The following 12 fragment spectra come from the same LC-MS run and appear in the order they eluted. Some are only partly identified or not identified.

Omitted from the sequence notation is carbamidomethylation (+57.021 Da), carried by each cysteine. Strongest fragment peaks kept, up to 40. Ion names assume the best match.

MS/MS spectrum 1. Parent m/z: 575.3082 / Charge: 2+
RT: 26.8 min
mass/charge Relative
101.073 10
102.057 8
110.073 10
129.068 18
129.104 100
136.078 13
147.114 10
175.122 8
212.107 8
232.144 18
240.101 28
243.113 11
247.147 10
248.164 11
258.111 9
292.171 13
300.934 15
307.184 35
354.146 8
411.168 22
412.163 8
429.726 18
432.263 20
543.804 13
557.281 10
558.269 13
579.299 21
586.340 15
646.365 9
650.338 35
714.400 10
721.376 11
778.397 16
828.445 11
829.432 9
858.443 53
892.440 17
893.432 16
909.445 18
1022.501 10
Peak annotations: no assignments
Best hit: not identified

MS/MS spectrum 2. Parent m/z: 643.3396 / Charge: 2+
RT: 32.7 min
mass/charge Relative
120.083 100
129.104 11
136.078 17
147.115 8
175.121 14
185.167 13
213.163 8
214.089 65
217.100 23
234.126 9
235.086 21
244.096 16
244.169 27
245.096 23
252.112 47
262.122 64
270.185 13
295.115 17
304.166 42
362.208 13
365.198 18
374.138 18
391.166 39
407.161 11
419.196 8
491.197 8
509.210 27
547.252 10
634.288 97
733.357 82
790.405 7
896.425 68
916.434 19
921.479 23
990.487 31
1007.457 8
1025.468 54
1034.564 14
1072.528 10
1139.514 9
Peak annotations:
129.104: y1-18
136.078: imm. Y
147.115: y1
235.086: b2-17
244.169: y2
252.112: b2
365.198: b3
407.161: internal ENY
921.479: y8
1034.564: y9
Best hit: NHIASIENYPK
Chance of being right: 70%

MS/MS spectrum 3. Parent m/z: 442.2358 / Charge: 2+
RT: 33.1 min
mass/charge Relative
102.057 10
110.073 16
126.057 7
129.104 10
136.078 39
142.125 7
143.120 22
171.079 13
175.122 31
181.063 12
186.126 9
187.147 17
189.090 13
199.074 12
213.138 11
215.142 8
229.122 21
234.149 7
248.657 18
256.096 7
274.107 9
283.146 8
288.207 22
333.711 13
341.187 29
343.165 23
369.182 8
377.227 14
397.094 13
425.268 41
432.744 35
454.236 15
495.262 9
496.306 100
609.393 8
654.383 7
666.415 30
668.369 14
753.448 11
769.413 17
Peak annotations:
110.073: imm. H
175.122: y1
288.207: y2
425.268: y3
Best hit: DNDLHIR as its M+1 isotope
Chance of being right: 90%
Theoretical neutral mass: 881.4355 Da
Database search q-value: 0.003
Order taken from the database: D1-L4

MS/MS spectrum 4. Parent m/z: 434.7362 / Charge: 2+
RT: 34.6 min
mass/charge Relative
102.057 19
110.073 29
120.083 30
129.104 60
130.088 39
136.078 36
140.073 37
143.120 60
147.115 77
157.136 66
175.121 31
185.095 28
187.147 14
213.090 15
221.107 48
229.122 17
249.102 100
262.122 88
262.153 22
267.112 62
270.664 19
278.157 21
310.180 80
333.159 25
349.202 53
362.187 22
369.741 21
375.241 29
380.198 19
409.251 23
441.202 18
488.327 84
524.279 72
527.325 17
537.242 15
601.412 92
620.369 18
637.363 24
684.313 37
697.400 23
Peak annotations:
102.057: a1
129.104: y1-18
130.088: y1-17
136.078: imm. Y
147.115: y1
213.090: b2-18
310.180: y2
409.251: y3
441.202: b4-18
524.279: y4
637.363: y5
Best hit: ETIDVYK as its M+1 isotope
Chance of being right: 99%
Theoretical neutral mass: 866.4385 Da
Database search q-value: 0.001
Order taken from the database: E1-T2

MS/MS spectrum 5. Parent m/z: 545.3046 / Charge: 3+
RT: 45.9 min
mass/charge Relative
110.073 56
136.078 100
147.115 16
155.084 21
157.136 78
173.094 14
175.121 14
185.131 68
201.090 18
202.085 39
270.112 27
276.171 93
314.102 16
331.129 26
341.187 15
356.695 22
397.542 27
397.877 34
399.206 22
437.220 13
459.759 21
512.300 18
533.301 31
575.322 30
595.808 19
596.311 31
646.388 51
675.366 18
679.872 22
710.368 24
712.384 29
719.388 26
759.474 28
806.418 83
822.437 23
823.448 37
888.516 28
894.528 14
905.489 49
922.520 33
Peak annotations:
110.073: imm. H
175.121: y1
276.171: y2
356.695: y6^2+
437.220: internal HAID
575.322: y5
679.872: b13^2+
710.368: b7
712.384: y6
823.448: b8
894.528: a9
905.489: b9-17
922.520: b9
Best hit: RN(-17.03)NATLGLVHAIDTR
Chance of being right: 35%
Could also be: RNN(-17.03)ATLGLVHAIDTR (35%)
The site of the modification is ambiguous.

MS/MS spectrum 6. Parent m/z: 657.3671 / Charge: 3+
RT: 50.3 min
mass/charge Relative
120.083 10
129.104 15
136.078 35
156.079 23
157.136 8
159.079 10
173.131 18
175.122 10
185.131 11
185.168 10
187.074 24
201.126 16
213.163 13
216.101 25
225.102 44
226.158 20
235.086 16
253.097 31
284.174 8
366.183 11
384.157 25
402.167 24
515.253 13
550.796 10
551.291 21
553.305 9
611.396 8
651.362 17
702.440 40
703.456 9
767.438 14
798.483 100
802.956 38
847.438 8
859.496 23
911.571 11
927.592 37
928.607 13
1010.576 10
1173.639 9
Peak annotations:
120.083: imm. F
136.078: imm. Y
157.136: internal IA-28
159.079: internal AS
173.131: internal SI-28
175.122: y1
185.131: internal IA
201.126: internal SI
225.102: a2
226.158: internal PK
235.086: b2-18
253.097: b2
366.183: b3
651.362: precursor-18^3+
702.440: y6
767.438: y13^2+
802.956: y14^2+
859.496: y15^2+
927.592: y8
Best hit: N(+0.98)HIASIENYPKPGIIFR
Chance of being right: 90%
Theoretical neutral mass: 1969.0421 Da
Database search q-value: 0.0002
Order taken from the database: N1-H2, S5-Y9, P10-K11, P12-F16

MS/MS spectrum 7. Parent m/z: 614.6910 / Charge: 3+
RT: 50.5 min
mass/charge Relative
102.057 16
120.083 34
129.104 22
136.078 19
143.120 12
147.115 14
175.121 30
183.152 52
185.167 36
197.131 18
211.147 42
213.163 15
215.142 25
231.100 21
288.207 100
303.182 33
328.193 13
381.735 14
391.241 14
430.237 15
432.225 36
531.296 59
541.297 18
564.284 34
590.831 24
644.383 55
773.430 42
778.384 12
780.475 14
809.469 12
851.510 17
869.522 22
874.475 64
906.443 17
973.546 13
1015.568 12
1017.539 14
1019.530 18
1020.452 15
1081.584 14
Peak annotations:
102.057: imm. E
175.121: y1
303.182: y2
432.225: y3
531.296: y4
644.383: y5
773.430: y6
780.475: b8-18
851.510: b9-18
869.522: b9
874.475: y7
973.546: y8
Best hit: KLLAP(+15.99)GTTAVTELVEQR
Chance of being right: 65%

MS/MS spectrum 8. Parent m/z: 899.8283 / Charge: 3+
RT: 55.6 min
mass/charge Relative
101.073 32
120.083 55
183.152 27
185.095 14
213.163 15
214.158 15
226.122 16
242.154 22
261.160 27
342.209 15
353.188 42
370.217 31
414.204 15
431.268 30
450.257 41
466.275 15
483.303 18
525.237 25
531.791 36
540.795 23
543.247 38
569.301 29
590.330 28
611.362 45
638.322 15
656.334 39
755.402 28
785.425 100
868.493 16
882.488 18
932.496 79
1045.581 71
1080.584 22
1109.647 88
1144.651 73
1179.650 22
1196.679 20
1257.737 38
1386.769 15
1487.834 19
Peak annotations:
101.073: a1
120.083: imm. F
185.095: internal SP
214.158: a2
226.122: internal QP
242.154: b2
261.160: y2
353.188: b3-17
370.217: b3
431.268: y4
450.257: y9^2+
466.275: b4-17
483.303: b4
569.301: internal PGDTVV
590.330: y12-17^2+
611.362: b5
785.425: y8-17
882.488: y9-17
1080.584: b10
1109.647: y11
1179.650: b11
1196.679: y12
Best hit: QIQIQPGDTVVFSSSPIPGNTVGINK as its M+1 isotope
Chance of being right: 90%
Theoretical neutral mass: 2695.4181 Da
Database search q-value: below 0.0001
Order taken from the database: Q1-I2, P6-V10, F12-S14, P16-I17, P18-V22, G23-I24, N25-K26

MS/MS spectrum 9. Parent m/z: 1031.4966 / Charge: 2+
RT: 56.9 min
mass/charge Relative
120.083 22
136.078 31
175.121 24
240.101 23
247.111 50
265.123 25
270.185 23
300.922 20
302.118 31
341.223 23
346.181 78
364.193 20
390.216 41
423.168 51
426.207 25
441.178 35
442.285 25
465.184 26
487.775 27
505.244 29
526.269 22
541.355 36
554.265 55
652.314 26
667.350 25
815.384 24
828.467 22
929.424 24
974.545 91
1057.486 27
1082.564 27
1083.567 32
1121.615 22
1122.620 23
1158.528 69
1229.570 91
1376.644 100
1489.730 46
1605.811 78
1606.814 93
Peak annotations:
120.083: imm. F
136.078: imm. Y
175.121: y1
240.101: b2-18
390.216: y3
441.178: b5-18
505.244: y4
554.265: b6-18
652.314: y5
667.350: b7-18
815.384: y6
929.424: y7
1057.486: y8
1158.528: y9
1229.570: y10
1376.644: y11
1489.730: y12
Best hit: EQGSGLLFATQNYFDTNR as its M+1 isotope
Chance of being right: 90%
Theoretical neutral mass: 2059.9599 Da
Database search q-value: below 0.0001
Order taken from the database: E1-L6, T16-N17

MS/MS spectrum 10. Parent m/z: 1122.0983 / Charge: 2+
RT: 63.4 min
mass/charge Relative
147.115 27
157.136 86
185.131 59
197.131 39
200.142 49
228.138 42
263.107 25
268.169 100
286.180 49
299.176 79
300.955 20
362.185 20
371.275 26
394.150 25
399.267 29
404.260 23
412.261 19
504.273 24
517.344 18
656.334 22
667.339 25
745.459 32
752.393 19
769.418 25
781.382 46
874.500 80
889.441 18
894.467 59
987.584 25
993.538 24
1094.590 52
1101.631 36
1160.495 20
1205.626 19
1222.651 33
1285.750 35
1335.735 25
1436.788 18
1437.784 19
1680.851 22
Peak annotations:
147.115: y1
157.136: internal AL-28
185.131: internal AL
197.131: b2-18
200.142: internal LN-28
228.138: internal LN
268.169: b3-18
286.180: b3
399.267: b4
504.273: y4
667.339: y5
781.382: y6
889.441: b8-18
894.467: y7
993.538: y8
1094.590: y9
1205.626: y10-17
1222.651: y10
1335.735: y11
1436.788: y12
1437.784: y12 M+1
1680.851: y14
Best hit: LTALYDETLQTVLNYDEIK as its M+1 isotope
Chance of being right: 99%
Theoretical neutral mass: 2241.1416 Da
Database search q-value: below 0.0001
Order taken from the database: L1-A3, D6-E7, D16-I18

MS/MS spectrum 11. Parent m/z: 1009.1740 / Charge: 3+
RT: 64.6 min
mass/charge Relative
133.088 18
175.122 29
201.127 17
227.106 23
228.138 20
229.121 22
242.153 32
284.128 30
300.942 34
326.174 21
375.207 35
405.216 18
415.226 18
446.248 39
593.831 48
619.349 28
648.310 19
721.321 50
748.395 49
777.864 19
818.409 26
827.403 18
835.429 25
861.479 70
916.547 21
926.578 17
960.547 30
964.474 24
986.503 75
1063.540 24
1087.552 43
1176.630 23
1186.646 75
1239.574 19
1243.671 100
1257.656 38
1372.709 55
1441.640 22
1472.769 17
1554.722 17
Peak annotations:
175.122: y1
201.127: internal DI-28
227.106: internal PE
229.121: internal DI
284.128: internal EGP
326.174: internal PEV
405.216: y3
415.226: internal LVSD
593.831: y10^2+
619.349: y5
721.321: b14^2+
748.395: y6
777.864: b15^2+
827.403: b16^2+
861.479: y7
960.547: y8
1186.646: y10
1239.574: b12
1243.671: y11
1372.709: y12
1441.640: b14
1554.722: b15
Best hit: ETN(+0.98)DGSDHGLLVSDIVEGPEVIETLTER
Chance of being right: 75%

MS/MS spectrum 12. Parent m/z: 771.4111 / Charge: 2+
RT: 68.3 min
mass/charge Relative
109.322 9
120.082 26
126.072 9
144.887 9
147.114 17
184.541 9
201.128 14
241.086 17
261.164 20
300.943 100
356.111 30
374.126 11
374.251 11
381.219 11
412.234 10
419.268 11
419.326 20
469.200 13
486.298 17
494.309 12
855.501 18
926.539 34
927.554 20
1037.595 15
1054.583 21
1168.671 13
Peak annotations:
120.082: imm. F
147.114: y1
241.086: b2-18
356.111: b3-18
374.126: b3
381.219: y3
469.200: b4-18
494.309: y4
855.501: y7
926.539: y8
1037.595: y9-17
1054.583: y9
Best hit: EEDLQAFLTLFSK as its M+1 isotope
Chance of being right: 99%
Theoretical neutral mass: 1539.7821 Da
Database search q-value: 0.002
Order taken from the database: E1-D3, F7-T9, F11-S12

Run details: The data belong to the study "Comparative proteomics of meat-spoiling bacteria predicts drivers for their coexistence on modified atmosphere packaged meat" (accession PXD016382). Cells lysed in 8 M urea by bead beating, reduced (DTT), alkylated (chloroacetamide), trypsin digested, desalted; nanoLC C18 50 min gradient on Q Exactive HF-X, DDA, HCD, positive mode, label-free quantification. Sample details: material: bacterial cells; medium: meat simulation medium; time: exponential growth phase. Digested with trypsin. Recorded with HCD fragmentation (instrument: Q Exactive HF-X).